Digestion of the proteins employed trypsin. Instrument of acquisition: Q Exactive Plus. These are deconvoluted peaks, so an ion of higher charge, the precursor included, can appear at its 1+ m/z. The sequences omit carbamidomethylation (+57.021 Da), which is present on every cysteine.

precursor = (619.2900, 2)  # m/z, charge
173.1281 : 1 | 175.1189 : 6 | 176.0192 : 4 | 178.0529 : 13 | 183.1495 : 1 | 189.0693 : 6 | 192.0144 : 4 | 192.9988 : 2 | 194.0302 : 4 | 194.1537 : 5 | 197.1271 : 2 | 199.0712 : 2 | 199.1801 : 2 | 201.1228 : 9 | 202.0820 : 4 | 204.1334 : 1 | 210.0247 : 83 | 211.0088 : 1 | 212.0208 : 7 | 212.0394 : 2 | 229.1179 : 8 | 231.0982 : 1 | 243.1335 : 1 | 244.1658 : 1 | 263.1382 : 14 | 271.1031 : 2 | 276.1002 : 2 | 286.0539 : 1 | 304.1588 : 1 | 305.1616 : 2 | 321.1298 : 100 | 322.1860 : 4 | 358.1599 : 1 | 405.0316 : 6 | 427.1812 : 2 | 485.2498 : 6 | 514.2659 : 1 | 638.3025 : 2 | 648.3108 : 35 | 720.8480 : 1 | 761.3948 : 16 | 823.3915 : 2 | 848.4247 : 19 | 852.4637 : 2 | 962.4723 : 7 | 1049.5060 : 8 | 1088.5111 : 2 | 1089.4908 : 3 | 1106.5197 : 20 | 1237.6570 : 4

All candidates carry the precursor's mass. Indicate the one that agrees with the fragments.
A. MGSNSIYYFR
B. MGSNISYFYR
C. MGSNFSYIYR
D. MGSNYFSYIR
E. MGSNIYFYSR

MGSNSIYYFR (A).

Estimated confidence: almost certain
Fragment assignments: y1 (175.12), b2 (189.07), b3 (276.10), y2-NH3 (305.16), y2 (322.19), y3 (485.25), y4 (648.31), y5 (761.39), y6 (848.42), y7 (962.47), y8 (1049.51), y9-H2O (1088.51), y9-NH3 (1089.49), y9 (1106.52)